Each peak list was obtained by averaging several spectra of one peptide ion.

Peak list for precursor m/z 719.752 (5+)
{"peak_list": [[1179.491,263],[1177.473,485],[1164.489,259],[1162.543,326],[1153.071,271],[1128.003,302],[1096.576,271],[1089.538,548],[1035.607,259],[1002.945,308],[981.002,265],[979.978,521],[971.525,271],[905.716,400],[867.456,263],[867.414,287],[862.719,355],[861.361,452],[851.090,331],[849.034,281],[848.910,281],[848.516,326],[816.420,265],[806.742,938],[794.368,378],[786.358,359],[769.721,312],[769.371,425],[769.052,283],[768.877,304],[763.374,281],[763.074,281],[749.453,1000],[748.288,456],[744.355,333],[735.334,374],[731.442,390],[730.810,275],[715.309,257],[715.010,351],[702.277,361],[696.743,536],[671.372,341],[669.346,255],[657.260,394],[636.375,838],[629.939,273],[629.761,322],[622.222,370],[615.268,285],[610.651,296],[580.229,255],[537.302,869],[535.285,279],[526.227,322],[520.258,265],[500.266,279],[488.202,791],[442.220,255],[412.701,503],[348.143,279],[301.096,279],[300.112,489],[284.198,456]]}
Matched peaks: 749.453 (y7), 806.742 (y22^3), 537.302 (y5), 636.375 (y6), 979.978 (y18^2), 1177.473 (b11), 284.198 (int(AVL)), 748.288 (b7), 861.361 (b8), 848.516 (y8), 610.651 (y17^3), 769.052 (y21^3), 1153.071 (y21^2)
Candidate: SVEC(cam)TGNINAMIQAFEC(cam)VHDGWGVAVLVGVPHK (prob. 90%)
Share of listed intensity explained: 30% | Bonds covered: 10 of 32 | Protein: Alcohol dehydrogenase 1 (ADH1, P00333) | Residues: 268-300 | Taxon: Zea mays | Order not fixed by the main ion series: S1-N7, N9-M11, Q13-F15, C17-A25, G29-K33

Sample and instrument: The sample material stems from Zea mays. The method of fragmentation was CID.